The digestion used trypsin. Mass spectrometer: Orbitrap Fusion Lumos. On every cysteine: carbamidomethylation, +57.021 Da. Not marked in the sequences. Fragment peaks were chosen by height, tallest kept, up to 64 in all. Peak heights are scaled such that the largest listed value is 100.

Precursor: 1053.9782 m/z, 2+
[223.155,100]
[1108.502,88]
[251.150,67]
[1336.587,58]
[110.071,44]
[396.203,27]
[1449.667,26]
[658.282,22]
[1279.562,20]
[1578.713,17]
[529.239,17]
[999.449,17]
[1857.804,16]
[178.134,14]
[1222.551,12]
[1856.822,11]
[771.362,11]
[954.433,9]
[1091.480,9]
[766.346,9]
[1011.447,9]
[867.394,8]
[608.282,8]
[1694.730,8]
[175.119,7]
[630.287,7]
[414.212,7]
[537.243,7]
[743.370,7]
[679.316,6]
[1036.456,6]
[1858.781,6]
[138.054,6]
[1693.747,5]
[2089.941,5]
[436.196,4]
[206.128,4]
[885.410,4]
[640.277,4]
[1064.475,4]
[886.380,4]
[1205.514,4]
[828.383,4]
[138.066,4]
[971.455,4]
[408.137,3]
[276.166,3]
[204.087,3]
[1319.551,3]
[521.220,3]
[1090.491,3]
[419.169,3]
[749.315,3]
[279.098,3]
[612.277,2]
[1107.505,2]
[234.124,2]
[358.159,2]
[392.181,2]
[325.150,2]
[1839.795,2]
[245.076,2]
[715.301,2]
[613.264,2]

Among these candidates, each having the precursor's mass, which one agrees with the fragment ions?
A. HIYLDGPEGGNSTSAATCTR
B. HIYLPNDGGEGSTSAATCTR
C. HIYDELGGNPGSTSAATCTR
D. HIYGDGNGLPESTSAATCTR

C = HIYDELGGNPGSTSAATCTR.

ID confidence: 99%
Peak assignments: 223.155 is a2, 1108.502 is y11, 251.150 is b2, 1336.587 is y14, 110.071 is imm H, 396.203 is b3-H2O, 1449.667 is y15, 658.282 is b5, 1279.562 is y13, 1578.713 is y16, 529.239 is b4, 999.449 is b9, 1222.551 is y12, 1856.822 is y18, 771.362 is b6, 954.433 is y9, 1091.480 is y11-NH3, 766.346 is y7, 1011.447 is y10, 867.394 is y8, 608.282 is y5, 175.119 is y1, 630.287 is a5, 414.212 is b3, 537.243 is y4, 743.370 is a6, 679.316 is y6, 1693.747 is y17, 436.196 is y3, 885.410 is b8, 640.277 is y13++, 1205.514 is y12-NH3, 828.383 is b7, 971.455 is a9, 408.137 is internal YDE, 276.166 is y2, 1319.551 is y14-NH3, 521.220 is internal IYDE, 1090.491 is y11-H2O, 419.169 is y3-NH3, 749.315 is y7-NH3, 279.098 is internal YD, 612.277 is b12-NH3++, 358.159 is internal DEL, 392.181 is internal IYD, 1839.795 is y18-NH3, 245.076 is internal DE